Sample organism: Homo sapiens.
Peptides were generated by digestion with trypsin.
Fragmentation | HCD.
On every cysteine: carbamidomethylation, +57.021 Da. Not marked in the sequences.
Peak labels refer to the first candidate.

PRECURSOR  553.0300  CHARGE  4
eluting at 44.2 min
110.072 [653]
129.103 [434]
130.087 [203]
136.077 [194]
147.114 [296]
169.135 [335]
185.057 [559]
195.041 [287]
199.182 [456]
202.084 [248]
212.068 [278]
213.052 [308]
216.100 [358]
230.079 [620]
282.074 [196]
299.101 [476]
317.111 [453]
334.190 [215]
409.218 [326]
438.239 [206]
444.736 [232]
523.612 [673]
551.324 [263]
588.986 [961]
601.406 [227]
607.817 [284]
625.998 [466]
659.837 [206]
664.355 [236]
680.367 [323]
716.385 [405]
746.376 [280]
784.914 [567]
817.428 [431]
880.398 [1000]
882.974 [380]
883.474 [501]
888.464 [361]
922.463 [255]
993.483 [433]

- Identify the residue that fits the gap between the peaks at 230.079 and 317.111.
  The peaks are 87.032 apart, matching serine (S) with residue mass 87.032.

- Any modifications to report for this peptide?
  None.

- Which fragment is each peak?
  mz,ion
147.114,y1 +K
438.239,y3 +YQ
551.324,y4 +I
680.367,y5 +E
817.428,y6 +H
409.218,y6++
888.464,y7 +A
444.736,y7++
659.837,y11++
716.385,y12++ +L
784.914,y13++ +H
523.612,y13+++
882.974,y15++ +PV
588.986,y15+++
230.079,b2 +DN
317.111,b3 +S
129.103,y1-H2O
130.087,y1-NH3
212.068,b2-H2O
213.052,b2-NH3
299.101,b3-H2O
202.084,a2
216.100,internal SQ
334.190,internal PVH
110.072,Imm-H
136.077,Imm-Y
883.474,y15++ isotope

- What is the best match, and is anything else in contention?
  DNSQPVHLESTIAHEIYQK, 0.99

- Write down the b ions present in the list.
  b2 and b3.

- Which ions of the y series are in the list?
  y1, y3, y4, y5, y6, y7, y11, y12, y13 and y15.

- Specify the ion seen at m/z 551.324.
  The signal at m/z 551.324 corresponds to y4, namely the last 4 residues (IYQK), charge 1+.

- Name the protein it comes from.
  Abnormal spindle-like microcephaly-associated protein (ASPM, Q8IZT6), residues 346 to 364.